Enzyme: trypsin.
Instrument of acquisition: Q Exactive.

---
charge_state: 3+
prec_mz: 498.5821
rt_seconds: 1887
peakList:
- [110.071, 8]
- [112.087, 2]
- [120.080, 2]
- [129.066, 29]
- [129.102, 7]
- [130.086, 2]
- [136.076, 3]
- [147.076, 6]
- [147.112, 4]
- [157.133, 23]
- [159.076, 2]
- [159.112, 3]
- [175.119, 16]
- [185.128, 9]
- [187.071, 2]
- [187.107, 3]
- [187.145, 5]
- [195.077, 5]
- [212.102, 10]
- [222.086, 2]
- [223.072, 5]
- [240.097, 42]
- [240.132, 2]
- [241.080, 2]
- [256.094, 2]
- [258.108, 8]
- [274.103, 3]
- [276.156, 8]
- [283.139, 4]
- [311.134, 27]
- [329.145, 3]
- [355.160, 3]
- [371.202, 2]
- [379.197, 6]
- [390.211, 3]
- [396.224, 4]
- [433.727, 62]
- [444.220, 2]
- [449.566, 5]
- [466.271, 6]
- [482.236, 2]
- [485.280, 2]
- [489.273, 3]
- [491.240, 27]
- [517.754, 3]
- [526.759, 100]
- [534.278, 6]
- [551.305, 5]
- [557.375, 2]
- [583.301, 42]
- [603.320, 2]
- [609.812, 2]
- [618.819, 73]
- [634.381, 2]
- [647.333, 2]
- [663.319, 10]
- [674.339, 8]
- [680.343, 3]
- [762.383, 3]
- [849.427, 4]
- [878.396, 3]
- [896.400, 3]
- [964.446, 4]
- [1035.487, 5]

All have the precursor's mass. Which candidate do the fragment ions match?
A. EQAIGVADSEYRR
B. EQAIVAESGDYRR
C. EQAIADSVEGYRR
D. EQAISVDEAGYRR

Pick C, EQAIADSVEGYRR.

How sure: 99%
Peak labels: R-17 immonium = 112.09; Y immonium = 136.08; int. AI-28 = 157.13; int. AD-28 = 159.08; int. SV-28 = 159.11; y1 = 175.12; int. AI = 185.13; int. AD = 187.07; int. SV = 187.11; b2-18 = 240.10; b2-17 = 241.08; int. ADS-18 = 256.09; b2 = 258.11; int. ADS = 274.10; y4^2 = 276.16; b3-18 = 311.13; b3 = 329.15; y6^2 = 390.21; y7^2 = 433.73; y8-18^2 = 482.24; y8^2 = 491.24; y9-18^2 = 517.75; y9^2 = 526.76; y4-17 = 534.28; y4 = 551.31; y10^2 = 583.30; y11-18^2 = 609.81; y11^2 = 618.82; y5-17 = 663.32; y12-17^2 = 674.34; y5 = 680.34; y6-17 = 762.38; y7-17 = 849.43; y8-17 = 964.45; y9-17 = 1035.49